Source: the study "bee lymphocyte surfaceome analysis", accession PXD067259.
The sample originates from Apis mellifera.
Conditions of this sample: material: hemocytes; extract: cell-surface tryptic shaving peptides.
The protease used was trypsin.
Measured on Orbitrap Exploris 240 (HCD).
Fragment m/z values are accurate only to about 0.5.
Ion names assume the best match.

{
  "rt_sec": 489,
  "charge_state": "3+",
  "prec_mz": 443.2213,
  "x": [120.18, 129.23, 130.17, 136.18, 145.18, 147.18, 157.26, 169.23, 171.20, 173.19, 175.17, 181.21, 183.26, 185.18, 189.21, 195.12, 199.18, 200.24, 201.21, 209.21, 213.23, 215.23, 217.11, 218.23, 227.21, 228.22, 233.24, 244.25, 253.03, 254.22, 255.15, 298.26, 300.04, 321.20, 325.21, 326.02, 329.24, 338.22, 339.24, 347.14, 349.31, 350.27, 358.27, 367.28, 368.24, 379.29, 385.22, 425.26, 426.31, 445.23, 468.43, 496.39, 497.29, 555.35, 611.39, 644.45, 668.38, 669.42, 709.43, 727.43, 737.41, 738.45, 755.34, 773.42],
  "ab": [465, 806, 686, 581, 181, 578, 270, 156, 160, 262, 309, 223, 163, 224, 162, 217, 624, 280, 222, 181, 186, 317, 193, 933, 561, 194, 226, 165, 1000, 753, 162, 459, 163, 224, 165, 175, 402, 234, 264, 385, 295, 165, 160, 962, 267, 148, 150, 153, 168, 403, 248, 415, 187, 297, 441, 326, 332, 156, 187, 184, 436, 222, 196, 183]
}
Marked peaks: y1 +K = 147.18, y2 +A = 218.23, y3 +E = 347.14, b3 +RPL = 367.28, b4 +E = 496.39, b5 +D = 611.39, b6 +G = 668.38, b7 +S = 755.34, y4-H2O = 426.31, y5-H2O = 555.35, b3-H2O = 349.31, a3 = 339.24, a1 or y1-H2O = 129.23, b3 isotope = 368.24, b4 isotope = 497.29, b6 isotope = 669.42
Call: RPLEDGSEPEAK
Match probability: 0.99
Mods: none
Formula: C55H90N16O22
Mass error: +0.4 ppm
Matched intensity: 32%
Bonds covered: 8 of 11
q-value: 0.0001
Organism: Apis mellifera